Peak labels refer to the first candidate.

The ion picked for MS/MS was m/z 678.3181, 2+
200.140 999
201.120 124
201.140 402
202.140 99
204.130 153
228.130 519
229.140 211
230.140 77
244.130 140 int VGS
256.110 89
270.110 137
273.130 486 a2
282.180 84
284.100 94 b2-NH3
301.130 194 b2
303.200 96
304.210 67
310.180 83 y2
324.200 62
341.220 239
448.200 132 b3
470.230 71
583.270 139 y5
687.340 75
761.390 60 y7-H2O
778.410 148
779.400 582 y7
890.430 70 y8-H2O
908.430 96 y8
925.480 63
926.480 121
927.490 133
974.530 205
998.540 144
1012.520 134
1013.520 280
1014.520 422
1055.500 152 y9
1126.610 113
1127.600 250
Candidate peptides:
  NWFEPVGSEYK, 99%
Mass error: +1.7 ppm; Explained intensity: 29%; Cleavages seen: 5 of 10; Neutral mass: 1354.622 Da; Cleavage: one end was not made by the enzyme; Stretches of unproven order: N1-W2, P5-V6, G7-E9, Y10-K11

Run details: Sampled organism(s): Rattus norvegicus. Proteins were digested with trypsin. Tandem mass spectra were obtained on Q Exactive HF-X.